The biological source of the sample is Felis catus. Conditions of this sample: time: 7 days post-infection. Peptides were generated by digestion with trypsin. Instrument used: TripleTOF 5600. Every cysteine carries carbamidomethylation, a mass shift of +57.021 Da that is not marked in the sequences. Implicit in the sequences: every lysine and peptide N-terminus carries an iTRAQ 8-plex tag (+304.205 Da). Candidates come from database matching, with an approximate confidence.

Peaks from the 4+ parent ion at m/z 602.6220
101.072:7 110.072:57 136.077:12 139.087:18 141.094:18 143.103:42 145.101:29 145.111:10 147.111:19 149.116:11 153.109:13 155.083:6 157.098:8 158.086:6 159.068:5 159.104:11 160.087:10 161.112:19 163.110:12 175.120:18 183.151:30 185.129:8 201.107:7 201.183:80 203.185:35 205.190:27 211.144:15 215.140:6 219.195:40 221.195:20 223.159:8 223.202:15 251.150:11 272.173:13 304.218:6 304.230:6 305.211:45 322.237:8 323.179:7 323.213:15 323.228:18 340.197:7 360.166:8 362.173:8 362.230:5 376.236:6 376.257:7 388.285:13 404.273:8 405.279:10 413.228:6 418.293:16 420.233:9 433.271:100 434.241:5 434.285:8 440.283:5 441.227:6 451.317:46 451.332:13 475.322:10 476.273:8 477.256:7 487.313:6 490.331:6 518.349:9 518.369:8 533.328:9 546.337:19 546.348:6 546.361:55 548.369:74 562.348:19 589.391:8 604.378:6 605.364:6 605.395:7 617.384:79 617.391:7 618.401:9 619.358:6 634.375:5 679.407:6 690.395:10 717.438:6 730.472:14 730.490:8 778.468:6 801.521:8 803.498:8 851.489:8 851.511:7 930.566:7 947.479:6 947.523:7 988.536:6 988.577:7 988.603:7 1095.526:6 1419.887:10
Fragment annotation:
451.32	y1
548.37	y2
778.47	y4
988.60	y6
433.27	b1
546.36	b2
617.39	b3
730.47	b4
801.52	b5
930.57	b6
1419.89	b8
434.29	y1-NH3
405.28	a1
518.37	a2
589.39	a3
101.07	imm. Q
ID: QLALAEGKPLETPK (almost certain)
Modified residues: only the fixed ones
Formula: C88[13C]21H187N26[15N]3O30
Share of listed intensity explained: 24%
Protein match: Methionine--tRNA ligase, cytoplasmic (MARS1, A0ABI7YV69)
Species: Felis catus
Neutral mass: 2406.459 Da